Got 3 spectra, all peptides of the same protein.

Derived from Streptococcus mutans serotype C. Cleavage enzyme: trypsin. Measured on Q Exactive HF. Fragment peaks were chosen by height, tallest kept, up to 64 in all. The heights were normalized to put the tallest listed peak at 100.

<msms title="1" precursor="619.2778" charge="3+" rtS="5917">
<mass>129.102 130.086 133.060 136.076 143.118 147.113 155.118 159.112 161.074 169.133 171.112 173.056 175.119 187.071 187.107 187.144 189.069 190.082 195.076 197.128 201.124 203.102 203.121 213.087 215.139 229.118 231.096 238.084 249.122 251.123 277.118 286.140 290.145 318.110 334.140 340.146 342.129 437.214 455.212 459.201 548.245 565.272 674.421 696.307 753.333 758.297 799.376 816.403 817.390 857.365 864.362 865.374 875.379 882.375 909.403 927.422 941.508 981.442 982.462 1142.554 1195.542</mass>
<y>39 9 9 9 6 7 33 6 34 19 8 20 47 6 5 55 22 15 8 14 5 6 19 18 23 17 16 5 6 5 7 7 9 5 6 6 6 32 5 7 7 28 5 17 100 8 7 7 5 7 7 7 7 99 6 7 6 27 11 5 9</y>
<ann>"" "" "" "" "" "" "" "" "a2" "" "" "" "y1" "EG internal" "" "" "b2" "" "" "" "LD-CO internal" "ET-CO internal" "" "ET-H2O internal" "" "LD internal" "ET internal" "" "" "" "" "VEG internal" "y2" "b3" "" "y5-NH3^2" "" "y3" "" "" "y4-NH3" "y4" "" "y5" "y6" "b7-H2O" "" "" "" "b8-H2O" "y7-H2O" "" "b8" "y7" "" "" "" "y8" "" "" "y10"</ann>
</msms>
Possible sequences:
#1 GMETELDVVEGMQFDR, 0.99

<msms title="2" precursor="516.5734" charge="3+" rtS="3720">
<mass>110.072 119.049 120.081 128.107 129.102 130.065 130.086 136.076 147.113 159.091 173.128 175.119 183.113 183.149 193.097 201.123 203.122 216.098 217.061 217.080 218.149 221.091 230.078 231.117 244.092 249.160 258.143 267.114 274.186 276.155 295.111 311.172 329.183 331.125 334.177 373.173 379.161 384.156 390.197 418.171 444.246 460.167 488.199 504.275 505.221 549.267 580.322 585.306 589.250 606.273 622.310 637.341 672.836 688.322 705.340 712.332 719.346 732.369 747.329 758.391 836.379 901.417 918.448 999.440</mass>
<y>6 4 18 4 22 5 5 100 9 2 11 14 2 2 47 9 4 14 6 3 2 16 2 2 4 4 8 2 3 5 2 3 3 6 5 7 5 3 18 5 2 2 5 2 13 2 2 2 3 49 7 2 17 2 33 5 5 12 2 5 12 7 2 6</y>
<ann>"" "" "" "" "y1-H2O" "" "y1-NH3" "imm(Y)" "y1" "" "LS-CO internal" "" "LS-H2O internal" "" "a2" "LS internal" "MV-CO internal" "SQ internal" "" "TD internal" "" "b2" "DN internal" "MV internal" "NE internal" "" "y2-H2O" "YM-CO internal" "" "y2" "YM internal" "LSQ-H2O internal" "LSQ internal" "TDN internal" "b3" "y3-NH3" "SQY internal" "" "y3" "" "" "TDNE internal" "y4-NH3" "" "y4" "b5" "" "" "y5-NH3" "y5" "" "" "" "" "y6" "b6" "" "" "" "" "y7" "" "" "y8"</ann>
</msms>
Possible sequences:
#1 GYLSQYMVTDNEK, 0.99

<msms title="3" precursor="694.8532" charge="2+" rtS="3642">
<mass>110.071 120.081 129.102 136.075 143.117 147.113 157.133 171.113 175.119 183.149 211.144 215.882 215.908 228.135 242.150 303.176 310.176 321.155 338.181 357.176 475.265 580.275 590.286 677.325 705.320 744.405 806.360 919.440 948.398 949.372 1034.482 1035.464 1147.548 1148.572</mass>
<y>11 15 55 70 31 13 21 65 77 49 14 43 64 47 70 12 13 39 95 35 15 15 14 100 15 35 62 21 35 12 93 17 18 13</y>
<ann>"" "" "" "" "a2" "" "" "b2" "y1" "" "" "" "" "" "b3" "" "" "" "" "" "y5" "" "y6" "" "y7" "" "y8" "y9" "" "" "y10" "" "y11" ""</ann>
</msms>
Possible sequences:
#1 VAALDLTDDAATGR, 0.99

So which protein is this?
Chaperonin GroEL (groEL, Q8CWW6).

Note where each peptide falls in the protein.
GMETELDVVEGMQFDR (180-195), GYLSQYMVTDNEK (196-208), VAALDLTDDAATGR (424-437).

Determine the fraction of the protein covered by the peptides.
43 of 542 residues covered (8%).